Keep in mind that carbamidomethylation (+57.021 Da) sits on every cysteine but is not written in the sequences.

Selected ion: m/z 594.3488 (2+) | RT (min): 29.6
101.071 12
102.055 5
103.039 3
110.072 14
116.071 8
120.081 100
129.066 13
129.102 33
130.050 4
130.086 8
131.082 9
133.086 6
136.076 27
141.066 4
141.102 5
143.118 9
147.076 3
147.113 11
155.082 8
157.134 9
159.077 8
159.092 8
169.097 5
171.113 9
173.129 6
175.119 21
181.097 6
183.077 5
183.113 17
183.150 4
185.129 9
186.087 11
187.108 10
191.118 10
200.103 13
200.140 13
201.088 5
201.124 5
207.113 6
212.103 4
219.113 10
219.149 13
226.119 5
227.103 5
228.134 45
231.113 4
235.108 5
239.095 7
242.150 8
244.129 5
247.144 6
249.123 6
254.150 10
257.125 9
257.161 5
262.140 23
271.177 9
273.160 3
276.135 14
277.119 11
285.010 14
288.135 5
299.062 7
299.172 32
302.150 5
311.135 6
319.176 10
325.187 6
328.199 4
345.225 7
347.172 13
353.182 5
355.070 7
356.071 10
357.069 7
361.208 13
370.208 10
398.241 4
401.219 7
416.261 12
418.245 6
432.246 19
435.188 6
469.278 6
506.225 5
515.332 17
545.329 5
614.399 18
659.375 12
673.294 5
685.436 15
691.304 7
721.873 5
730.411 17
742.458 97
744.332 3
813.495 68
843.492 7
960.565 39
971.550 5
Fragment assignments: a(2) = 101.071, F immonium = 120.081, b(2) = 129.066, int. AV-CO = 143.118, int. AV = 171.113, y(1) = 175.119, int. FA-CO = 191.118, int. AGA = 200.103, a(3) = 200.140, int. FA = 219.113, int. VF-CO = 219.149, b(3) = 228.134, int. VAA = 242.150, int. VF = 247.144, y(2)-NH3 = 257.161, int. FAG = 276.135, int. AGAV = 299.172, y(3)-NH3 = 328.199, y(3) = 345.225, int. FAGA = 347.172, y(4) = 416.261, y(5) = 515.332, y(6) = 614.399, y(7) = 685.436, y(8) = 742.458, y(9) = 813.495, y(10) = 960.565
Shortlist:
* GAVFAGAVVAAVR - high
Theoretical neutral mass: 1186.6822 Da; Mass error: +0.7 ppm; Matched intensity: 51%; Bonds covered: 10 of 12; Order not shown by the fragments: G1-A2, A11-V12

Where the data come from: The sample was prepared from Homo sapiens. The sample: strain: EBV-transformed B-lymphoblastoid cell line; material: cells; medium: RPMI with 10% fetal calf serum; extract: HLA-DQ bound peptides, anti-DQ affinity purification and acid elution; method: nano-LC C18, Q Exactive data-dependent acquisition, positive mode. Fragmentation was carried out by HCD.